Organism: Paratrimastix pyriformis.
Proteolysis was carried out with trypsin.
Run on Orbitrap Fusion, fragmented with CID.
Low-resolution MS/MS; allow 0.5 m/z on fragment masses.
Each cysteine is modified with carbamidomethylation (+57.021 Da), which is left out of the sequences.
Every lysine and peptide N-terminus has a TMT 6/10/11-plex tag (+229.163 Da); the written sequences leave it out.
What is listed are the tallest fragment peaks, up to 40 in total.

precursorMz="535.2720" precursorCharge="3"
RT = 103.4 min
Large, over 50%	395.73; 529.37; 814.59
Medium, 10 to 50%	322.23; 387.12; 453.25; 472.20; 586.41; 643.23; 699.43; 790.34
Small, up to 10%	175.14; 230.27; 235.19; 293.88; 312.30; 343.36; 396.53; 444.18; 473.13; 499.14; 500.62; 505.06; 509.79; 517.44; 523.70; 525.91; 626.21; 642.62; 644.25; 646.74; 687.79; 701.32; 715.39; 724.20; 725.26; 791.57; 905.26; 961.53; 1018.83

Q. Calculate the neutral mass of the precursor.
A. 1602.794 Da, obtained as 3 × (m/z − 1.00728).

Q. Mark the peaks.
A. y_1 at 175.14 | y_2 at 312.30 | y_3 at 472.20 | y_5 at 643.23 | y_5 2+ at 322.23 | y_6 at 790.34 | y_6 2+ at 395.73 | y_7 at 905.26 | y_7 2+ at 453.25 | b_1 at 343.36 | b_2 at 529.37 | b_3 at 586.41 | b_4 at 699.43 | b_5 at 814.59 | b_6 at 961.53 | b_9 2+ at 646.74 | b_10 2+ at 715.39 | y_7-H2O 2+ at 444.18 | y_6-NH3 2+ or y_6-H2O 2+ at 387.12 | y_3 iso1 at 473.13 | y_5 iso1 at 644.25

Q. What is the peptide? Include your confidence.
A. IWGLDFGNCHR
Conf.: very high
Next best: nothing close

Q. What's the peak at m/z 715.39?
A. The m/z 715.39 peak is b_10 2+, meaning the first 10 residues (IWGLDFGNCH), charge 2+.